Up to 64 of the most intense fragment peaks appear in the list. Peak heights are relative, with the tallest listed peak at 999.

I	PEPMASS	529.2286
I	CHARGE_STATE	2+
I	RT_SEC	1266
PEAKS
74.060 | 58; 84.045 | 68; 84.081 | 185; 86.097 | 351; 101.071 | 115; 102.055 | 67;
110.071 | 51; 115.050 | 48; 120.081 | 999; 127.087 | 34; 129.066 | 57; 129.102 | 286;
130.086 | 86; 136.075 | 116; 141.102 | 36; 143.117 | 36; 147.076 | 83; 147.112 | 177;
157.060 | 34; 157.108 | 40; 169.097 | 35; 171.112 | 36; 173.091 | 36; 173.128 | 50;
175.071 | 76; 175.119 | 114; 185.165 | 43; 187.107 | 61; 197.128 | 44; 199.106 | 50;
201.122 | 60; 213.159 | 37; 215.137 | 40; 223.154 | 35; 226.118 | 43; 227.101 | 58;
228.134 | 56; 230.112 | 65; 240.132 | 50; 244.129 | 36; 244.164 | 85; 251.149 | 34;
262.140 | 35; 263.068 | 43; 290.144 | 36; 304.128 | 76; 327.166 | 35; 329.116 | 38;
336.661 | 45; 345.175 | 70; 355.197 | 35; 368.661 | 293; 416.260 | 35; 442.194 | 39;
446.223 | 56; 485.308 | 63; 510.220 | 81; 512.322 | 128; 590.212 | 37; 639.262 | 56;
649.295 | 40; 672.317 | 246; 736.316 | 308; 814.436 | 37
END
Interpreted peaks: {"y1 +K": 147.112, "y2 +N[Deamidated]": 262.140, "y4 +TM[Oxidation]": 510.220, "y5 +E": 639.262, "y6 +P": 736.316, "y6++": 368.661, "y7++ +F": 442.194, "b2 +SS": 175.071, "y1-H2O": 129.102, "y1-NH3": 130.086, "y2-H2O": 244.129, "y3-CH4SO": 345.175, "y4-CH4SO": 446.223, "y6-CH4SO": 672.317, "y6-CH4SO++": 336.661, "b2-H2O": 157.060, "b3-H2O": 304.128, "a2": 147.076, "internal PE-CO": 199.106, "internal PE": 227.101, "internal M[Oxidation]N[Deamidated]": 263.068, "internal PETM[Oxidation]N[Deamidated]": 590.212, "immonium T": 74.060, "immonium E-H2O": 84.045, "immonium K-NH3": 84.081, "immonium E": 102.055, "immonium F": 120.081}
Candidate peptides:
#1 SSFPETM[Oxidation]N[Deamidated]K (99%)
Modifications: oxidation on M7 and deamidation on N8
Formula: C44H68N10O18S
Monoisotopic mass: 1056.4434 Da
Explained intensity: 62%
Backbone bonds with an ion: 6 of 8
Organism: Homo sapiens

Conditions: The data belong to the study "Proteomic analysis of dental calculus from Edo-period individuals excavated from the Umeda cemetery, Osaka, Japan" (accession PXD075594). Sample: Homo sapiens. Conditions of this sample: material: dental calculus (archaeological). The peptides result from digestion with trypsin. Note that the data were acquired on Q Exactive Plus with HCD fragmentation.